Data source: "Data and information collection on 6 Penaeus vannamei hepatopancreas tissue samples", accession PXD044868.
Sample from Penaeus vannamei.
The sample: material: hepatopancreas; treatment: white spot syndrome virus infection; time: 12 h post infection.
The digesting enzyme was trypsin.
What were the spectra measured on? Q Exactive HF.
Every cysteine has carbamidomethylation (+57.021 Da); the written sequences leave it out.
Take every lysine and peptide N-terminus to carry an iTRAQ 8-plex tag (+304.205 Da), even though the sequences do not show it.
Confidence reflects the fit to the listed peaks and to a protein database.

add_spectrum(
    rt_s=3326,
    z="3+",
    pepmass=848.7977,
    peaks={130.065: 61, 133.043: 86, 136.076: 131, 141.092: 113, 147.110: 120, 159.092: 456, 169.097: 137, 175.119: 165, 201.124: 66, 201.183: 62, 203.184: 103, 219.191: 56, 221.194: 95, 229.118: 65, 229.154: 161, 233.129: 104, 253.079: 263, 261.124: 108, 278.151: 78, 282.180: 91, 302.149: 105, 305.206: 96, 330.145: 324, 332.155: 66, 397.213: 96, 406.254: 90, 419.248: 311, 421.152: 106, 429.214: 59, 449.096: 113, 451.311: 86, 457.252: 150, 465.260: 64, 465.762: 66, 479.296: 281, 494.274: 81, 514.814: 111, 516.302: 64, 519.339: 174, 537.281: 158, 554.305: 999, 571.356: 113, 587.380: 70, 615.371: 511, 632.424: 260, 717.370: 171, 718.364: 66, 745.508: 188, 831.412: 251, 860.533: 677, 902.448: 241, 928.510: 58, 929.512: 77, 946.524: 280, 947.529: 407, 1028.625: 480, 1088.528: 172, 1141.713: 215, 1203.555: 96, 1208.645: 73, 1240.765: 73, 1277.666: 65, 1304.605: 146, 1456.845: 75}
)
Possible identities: {"TLILDPALVTDWANYPPGQR": "99%"}
Formula: C110[13C]7H182N29[15N]O33
Calculated mass: 2543.3691 Da
Intensity explained: 55%
Protein's organism: Penaeus vannamei
Neutral mass: 2543.371 Da
Order not fixed by the main ion series: P6-A7, P17-Q19
Fragment assignments: y1 at 175.12, y4 at 457.25, y5 at 554.31, y6 at 717.37, y7 at 831.41, y8 at 902.45, y9 at 1088.53, y10 at 1203.56, y11 at 1304.61, b1 at 406.25, b2 at 519.34, b3 at 632.42, b4 at 745.51, b5 at 860.53, b7 at 1028.63, b8 at 1141.71, b9 at 1240.77, b11 at 1456.85, y5-NH3 at 537.28, internal PA at 169.10, internal VT at 201.12, internal LD at 229.12, internal YP-CO at 233.13, internal YP at 261.12, internal PAL at 282.18, imm. Y at 136.08, imm. W at 159.09